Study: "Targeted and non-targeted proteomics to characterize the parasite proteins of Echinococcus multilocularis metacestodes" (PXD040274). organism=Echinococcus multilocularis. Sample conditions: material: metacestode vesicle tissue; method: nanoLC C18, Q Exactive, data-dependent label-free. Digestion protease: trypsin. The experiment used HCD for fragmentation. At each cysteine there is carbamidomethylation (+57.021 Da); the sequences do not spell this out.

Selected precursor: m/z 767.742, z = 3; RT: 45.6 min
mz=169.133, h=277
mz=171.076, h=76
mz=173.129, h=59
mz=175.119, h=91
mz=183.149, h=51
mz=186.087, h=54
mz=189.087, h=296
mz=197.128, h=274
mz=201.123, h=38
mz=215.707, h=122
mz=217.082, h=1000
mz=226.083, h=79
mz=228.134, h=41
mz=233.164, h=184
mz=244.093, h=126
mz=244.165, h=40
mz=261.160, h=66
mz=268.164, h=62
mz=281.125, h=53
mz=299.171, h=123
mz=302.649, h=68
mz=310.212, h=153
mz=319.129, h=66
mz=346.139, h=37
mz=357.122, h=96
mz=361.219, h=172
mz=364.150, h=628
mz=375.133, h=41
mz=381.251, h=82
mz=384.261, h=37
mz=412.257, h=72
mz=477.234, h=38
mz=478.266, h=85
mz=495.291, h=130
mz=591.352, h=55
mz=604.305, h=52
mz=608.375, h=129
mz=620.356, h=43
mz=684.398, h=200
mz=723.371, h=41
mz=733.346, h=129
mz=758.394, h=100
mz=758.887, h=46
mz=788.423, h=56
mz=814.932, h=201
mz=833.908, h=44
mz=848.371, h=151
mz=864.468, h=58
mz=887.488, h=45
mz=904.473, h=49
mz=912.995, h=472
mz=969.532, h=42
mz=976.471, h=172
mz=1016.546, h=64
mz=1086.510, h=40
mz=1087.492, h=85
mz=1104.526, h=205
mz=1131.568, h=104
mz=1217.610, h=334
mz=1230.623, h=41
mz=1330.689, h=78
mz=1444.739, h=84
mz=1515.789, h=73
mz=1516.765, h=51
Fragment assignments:
169.13	int. PV-CO
175.12	y1
186.09	int. AN
189.09	a2
197.13	int. PV
217.08	b2
228.13	int. NI
233.16	int. FL-CO
244.09	int. QD
261.16	int. FL
299.17	int. LAN
310.21	int. LPV
346.14	b3-H2O
361.22	y3
364.15	b3
381.25	int. PVLA
412.26	int. LANI
477.23	b4
495.29	int. PVLAN
604.31	y5
608.38	int. PVLANI
733.35	y6
758.39	y13 2+
814.93	y14 2+
848.37	y7
864.47	y15 2+
913.00	y16 2+
969.53	y17 2+
976.47	y8
1086.51	y9-H2O
1087.49	y9-NH3
1104.53	y9
1217.61	y10
1330.69	y11
1444.74	y12
1515.79	y13
Interpretation: SEFLPVLANIIQKDEQDSVR
Chance of being right: 0.99
Mods: none; Monoisotopic mass: 2300.2012 Da; Bonds covered: 16 of 19; Precursor neutral mass: 2300.204 Da; Order not fixed by the main ion series: S1-E2, Q16-D17, S18-V19